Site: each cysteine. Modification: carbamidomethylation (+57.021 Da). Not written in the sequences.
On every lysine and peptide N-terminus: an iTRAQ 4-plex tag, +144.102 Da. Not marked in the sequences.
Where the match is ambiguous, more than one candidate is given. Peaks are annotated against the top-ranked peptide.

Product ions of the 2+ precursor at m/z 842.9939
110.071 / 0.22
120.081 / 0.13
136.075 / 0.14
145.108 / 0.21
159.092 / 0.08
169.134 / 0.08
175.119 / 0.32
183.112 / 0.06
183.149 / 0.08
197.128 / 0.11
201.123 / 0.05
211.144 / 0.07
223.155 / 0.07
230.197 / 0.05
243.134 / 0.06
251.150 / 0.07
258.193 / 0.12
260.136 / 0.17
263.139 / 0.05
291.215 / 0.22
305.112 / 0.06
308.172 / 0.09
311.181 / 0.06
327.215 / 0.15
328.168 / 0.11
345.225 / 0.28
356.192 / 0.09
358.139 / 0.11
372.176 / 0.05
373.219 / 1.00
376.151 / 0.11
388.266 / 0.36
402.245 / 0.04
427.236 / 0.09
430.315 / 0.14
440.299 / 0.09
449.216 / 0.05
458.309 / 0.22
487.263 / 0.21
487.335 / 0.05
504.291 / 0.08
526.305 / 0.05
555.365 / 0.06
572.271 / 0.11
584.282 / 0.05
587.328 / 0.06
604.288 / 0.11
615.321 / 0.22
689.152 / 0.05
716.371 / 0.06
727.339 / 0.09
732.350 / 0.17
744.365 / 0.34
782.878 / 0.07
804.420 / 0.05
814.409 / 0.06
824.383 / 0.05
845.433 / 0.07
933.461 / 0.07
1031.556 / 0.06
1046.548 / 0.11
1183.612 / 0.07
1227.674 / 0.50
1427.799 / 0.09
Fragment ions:
* 175.12 = y1
* 373.22 = y3
* 1031.56 = y9
* 1227.67 = y11
* 1427.80 = y13
* 258.19 = b1
* 345.23 = b2
* 458.31 = b3
* 555.37 = b4
* 356.19 = y3-NH3
* 327.22 = b2-H2O
* 440.30 = b3-H2O
* 230.20 = a1
* 430.32 = a3
* 328.17 = internal-PVM
* 427.24 = internal-PVMV
* 526.31 = internal-PVMVV
* 145.11 = cleaved tag
Best candidate: LSIPVMVVTLDPTR
Match confidence: 0.99
PTMs: only the fixed ones | Molecular formula: C73[13C]3H133N18[15N]O21S | Calculated monoisotopic mass: 1683.9715 Da | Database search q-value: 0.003 | Measured neutral mass: 1683.973 Da

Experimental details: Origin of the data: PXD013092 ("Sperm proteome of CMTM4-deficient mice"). Organism: Mus musculus. Sample details: material: sperm; itraq mix: Cmtm4 knockout and wild type. The proteins underwent trypsin digestion. Recorded on Q Exactive.